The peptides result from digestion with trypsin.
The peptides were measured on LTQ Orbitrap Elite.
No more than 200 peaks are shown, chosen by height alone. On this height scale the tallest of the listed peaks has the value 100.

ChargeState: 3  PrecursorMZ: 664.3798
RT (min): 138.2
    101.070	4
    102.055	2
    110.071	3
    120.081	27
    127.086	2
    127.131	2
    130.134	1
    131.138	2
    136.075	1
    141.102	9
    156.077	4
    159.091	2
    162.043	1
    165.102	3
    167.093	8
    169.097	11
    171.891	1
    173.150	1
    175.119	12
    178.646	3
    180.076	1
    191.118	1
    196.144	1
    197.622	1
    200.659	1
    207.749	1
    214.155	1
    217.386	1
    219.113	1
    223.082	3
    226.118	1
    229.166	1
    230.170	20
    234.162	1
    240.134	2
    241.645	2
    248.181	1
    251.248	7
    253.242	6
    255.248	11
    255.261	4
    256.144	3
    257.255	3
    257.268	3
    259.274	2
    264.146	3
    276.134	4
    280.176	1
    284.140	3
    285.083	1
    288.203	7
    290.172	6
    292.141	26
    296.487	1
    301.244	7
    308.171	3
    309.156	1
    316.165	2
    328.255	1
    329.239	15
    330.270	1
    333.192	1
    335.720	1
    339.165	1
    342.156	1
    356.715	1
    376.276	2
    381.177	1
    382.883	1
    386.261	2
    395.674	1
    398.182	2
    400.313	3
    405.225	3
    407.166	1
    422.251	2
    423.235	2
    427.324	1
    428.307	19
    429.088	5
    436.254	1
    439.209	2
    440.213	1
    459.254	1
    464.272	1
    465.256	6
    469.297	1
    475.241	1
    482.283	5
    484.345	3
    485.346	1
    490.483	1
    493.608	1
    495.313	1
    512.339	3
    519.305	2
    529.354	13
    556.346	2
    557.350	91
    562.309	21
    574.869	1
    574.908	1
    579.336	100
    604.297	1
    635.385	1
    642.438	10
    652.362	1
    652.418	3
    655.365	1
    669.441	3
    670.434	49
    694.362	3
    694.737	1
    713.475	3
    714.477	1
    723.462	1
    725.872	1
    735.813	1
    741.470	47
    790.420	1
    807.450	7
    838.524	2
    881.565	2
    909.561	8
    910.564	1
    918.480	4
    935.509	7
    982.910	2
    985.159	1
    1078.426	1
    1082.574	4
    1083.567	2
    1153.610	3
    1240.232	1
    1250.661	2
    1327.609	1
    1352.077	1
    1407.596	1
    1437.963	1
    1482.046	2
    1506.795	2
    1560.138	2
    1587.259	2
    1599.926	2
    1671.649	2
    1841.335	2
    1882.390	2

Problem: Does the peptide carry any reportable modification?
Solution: Yes, a TMT 6/10/11-plex tag on the N-terminus and carbamidomethylation on H13.

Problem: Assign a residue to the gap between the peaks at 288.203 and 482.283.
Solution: Observed difference: 194.080. Matching residue: histidine (H) with carbamidomethylation. Residue mass: 194.080.

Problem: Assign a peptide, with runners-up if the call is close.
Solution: [+229.1629]-VVEIAPAFQLDPH[+57.0215]LR (prob. 90%)

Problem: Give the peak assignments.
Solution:
101.07: Imm-Q
102.06: Imm-E
110.07: Imm-H
120.08: Imm-F
127.13: reporter ion
130.13: reporter ion
131.14: reporter ion
141.10: int AP-CO
169.10: int AP
175.12: y1
191.12: int AF-CO
219.11: int AF
230.17: tag ion
240.13: int APA
241.65: y3²⁺
264.15: int PH[+57.0215]-CO
276.13: int FQ
280.18: int H[+57.0215]L-CO
288.20: y2
290.17: y4²⁺
292.14: int PH[+57.0215]
301.24: a1
308.17: int H[+57.0215]L
316.17: int PAF
329.24: b1
400.31: a2
405.23: int PH[+57.0215]L
407.17: int DPH[+57.0215]
428.31: b2
459.25: y7-H2O²⁺
464.27: y3-H2O
465.26: y3-NH3
482.28: y3
529.35: a3
557.35: b3
562.31: y4-NH3
579.34: y4
642.44: a4
652.42: b4-H2O
670.43: b4
694.36: y5
713.48: a5
714.48: a5+i
723.46: b5-H2O
741.47: b5
790.42: y6-NH3
807.45: y6
838.52: b6
881.57: a7
909.56: b7
910.56: b7+i
918.48: y7-NH3
935.51: y7
1082.57: y8
1153.61: y9
1250.66: y10

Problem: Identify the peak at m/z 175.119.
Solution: m/z 175.119 is labelled y1, which refers to the last residue (R), charge 1+.

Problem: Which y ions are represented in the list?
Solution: y1, y2, y3, y4, y5, y6, y7, y8, y9 and y10.

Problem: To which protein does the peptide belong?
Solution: Pyruvate carboxylase (A0A3Q2FYH2), residues 275 to 289; the same sequence is also encoded elsewhere (other genes: 1).

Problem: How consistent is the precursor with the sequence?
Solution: That is an error of -1.4 ppm, since the calculated m/z is 664.3807.